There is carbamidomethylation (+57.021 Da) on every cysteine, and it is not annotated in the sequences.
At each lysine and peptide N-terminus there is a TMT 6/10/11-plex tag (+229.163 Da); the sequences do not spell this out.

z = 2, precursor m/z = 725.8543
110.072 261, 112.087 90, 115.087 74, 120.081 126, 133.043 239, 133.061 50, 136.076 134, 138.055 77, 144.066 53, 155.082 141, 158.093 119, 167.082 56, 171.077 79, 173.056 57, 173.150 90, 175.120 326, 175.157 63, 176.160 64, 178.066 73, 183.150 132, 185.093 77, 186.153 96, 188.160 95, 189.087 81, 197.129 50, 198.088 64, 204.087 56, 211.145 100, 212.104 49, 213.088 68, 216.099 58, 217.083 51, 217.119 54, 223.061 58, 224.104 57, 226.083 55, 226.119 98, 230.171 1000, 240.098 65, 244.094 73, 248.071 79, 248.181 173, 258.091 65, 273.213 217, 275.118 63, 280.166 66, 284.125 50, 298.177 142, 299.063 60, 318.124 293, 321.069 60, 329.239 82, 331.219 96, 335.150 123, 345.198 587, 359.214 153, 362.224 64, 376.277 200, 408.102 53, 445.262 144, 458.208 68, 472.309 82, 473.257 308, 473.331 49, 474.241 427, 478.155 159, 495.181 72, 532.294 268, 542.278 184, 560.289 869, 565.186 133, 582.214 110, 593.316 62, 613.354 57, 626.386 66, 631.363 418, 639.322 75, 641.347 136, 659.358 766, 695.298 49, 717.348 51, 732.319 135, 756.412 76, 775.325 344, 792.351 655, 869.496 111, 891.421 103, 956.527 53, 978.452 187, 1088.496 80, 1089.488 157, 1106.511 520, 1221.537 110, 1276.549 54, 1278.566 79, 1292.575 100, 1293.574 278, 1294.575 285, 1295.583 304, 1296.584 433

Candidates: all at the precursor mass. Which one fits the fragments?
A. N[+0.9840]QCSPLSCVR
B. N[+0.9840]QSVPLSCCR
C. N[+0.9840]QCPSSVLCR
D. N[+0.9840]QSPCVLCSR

Selected: B, N[+0.9840]QSVPLSCCR. The number of matched b and y ions is 6 for A, 16 for B, 7 for C and 8 for D.

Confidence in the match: confident, 99%
Ion assignments: {"y1": 175.120, "y2": 335.150, "y3": 495.181, "y4": 582.214, "y5": 695.298, "y6": 792.351, "y7": 891.421, "y8": 978.452, "y9": 1106.511, "b1": 345.198, "b2": 473.257, "b3": 560.289, "b4": 659.358, "b5": 756.412, "b6": 869.496, "b7": 956.527, "y1-17": 158.093, "y2-17": 318.124, "y3-17": 478.155, "y4-17": 565.186, "y6-17": 775.325, "y9-18": 1088.496, "y9-17": 1089.488, "b3-18": 542.278, "b4-18": 641.347, "a2": 445.262, "a3": 532.294, "a4": 631.363, "prec-17^2": 717.348, "internal PL-28": 183.150, "internal VP": 197.129, "internal QS-18": 198.088, "internal PL": 211.145, "internal QS": 216.099, "internal SC": 248.071, "internal PLS-18": 280.166, "internal PLS": 298.177, "internal CC": 321.069, "internal SCC": 408.102, "internal PLSC": 458.208, "imm(R-17)": 112.087, "imm(C(cam))": 133.043, "tag ion": 230.171}